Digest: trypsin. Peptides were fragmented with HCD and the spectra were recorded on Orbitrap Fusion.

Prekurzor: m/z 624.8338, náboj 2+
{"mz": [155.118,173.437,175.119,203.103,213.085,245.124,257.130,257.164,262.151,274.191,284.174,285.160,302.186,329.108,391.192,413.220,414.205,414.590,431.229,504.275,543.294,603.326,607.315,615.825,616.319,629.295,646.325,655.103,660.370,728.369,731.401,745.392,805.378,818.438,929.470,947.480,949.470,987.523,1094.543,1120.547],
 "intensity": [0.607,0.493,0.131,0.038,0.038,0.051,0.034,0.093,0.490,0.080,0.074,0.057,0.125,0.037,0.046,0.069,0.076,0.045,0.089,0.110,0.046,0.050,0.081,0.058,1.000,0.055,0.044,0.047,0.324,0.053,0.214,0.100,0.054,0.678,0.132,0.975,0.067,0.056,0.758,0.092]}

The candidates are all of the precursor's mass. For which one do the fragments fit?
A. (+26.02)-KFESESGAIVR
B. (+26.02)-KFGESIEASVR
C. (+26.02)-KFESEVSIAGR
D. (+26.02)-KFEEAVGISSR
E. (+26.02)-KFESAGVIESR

Pick E, (+26.02)-KFESAGVIESR. For the b and y ions, the match counts are 9 for A, 6 for B, 8 for C, 9 for D and 15 for E.

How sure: fairly confident
Peak assignments: 616.319: parent-NH3^2, 947.480: y9, 1094.543: y10, 818.438: y8, 155.118: b1, 262.151: y2, 660.370: y6, 731.401: y7, 929.470: y9-H2O, 175.119: y1, 302.186: b2, 504.275: y4, 745.392: b7, 431.229: b3, 274.191: a2, 414.205: b3-NH3, 284.174: b2-H2O, 413.220: b3-H2O, 615.825: parent-H2O^2, 285.160: b2-NH3, 987.523: b9, 629.295: b6-NH3, 728.369: b7-NH3, 245.124: y2-NH3, 391.192: y3, 646.325: b6